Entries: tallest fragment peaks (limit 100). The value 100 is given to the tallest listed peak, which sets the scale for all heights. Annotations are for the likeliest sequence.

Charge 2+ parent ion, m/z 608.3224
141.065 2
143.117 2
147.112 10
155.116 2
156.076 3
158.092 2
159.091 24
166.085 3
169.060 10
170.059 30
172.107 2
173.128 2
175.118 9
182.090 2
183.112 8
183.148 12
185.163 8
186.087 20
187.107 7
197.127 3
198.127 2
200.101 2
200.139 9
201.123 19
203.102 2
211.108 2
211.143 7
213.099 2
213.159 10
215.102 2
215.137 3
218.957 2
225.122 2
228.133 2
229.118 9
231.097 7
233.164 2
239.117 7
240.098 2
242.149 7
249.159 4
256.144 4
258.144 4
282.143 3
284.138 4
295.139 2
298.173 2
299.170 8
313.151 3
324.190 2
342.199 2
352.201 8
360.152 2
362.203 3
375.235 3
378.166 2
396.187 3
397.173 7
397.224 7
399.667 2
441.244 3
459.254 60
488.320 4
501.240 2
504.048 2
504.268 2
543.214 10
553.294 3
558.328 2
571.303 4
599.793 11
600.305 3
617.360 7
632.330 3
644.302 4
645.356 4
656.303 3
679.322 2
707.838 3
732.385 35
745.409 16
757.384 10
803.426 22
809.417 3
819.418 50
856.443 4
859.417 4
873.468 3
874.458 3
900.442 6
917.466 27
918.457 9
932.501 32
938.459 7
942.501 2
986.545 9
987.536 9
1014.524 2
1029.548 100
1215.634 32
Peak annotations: y_1 +K at 147.112, y_3 +SQ at 362.203, y_4 +P at 459.254, y_5 +V at 558.328, y_6 +S at 645.356, y_7 +S at 732.385, y_8 +S at 819.418, y_9 +L at 932.501, y_10 +P at 1029.548, b_2 +WP at 284.138, b_3 +L at 397.224, b_7 at 757.384, y_2-NH3 at 258.144, y_4-H2O at 441.244, a_2 at 256.144, prec at 1215.634, internal LS-CO at 173.128, internal LS-H2O at 183.112, internal PL-CO at 183.148, internal SV at 187.107, internal VP at 197.127, internal LS at 201.123, internal PL at 211.143, internal PSQ-H2O at 295.139, internal PLS at 298.173, internal PSQ at 313.151, internal PLSSSV at 571.303, imm W at 159.091
What it could be:
1. WPLSSSVPSQK	confident
PTMs: none | Calculated monoisotopic mass: 1214.6295 Da | Precursor mass error: +0.6 ppm | Explained intensity: 53% | Bond coverage: 9 of 10 | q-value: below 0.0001 | Order not fixed by the main ion series: S9-Q10

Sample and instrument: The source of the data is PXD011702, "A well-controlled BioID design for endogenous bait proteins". The biological material was derived from Homo sapiens. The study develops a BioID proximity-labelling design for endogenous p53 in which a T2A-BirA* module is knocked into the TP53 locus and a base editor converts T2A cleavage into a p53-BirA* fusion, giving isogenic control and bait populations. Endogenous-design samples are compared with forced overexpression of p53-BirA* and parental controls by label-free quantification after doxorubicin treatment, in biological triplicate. Recorded for this sample: strain: HCT116; material: cells; treatment: doxorubicin and biotin; dose: doxorubicin 1 µM; biotin 50 µM; time: 24 h; medium: McCoy's 5A with dialyzed FBS; extract: streptavidin enrichment of biotinylated proteins. Protein cleavage by trypsin. The instrument used was Q Exactive. These are deconvoluted peaks, so an ion of higher charge, the precursor included, can appear at its 1+ m/z.